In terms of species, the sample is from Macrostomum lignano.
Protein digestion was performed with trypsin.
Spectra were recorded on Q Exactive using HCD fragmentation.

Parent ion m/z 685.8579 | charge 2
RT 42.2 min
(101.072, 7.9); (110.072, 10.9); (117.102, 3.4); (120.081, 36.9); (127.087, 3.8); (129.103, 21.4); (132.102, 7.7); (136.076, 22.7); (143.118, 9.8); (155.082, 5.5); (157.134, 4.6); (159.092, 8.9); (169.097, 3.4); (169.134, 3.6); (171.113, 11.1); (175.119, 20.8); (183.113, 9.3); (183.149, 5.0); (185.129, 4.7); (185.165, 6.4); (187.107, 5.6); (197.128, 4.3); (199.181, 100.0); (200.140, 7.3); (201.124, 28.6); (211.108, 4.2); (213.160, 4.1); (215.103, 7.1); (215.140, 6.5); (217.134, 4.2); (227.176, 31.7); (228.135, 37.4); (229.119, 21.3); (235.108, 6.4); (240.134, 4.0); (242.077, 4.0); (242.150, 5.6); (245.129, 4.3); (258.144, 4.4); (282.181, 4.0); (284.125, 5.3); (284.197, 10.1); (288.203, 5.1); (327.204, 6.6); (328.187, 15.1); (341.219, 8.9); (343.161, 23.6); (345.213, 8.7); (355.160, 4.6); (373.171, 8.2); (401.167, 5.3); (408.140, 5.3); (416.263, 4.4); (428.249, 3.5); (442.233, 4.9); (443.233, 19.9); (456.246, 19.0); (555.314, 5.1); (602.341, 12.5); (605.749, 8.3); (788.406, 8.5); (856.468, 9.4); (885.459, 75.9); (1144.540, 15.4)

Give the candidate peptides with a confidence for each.
LLGSDPGEWQLR
Match probability: 0.99
Other candidates: -

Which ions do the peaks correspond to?
a2 (199.181), y7 (885.459), b2 (227.176), y1 (175.119), y7^2 (443.233), y10 (1144.540), y4 (602.341), b3 (284.197), Imm-W (159.092), y6 (788.406), internal LGSD (373.171), Imm-Q (101.072), internal PGE (284.125), y2 (288.203), y3 (416.263), internal LGS (258.144), internal LGS-H2O (240.134)

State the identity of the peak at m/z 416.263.
Ion y3 is the peak at m/z 416.263: the last 3 residues (QLR), charge 1+.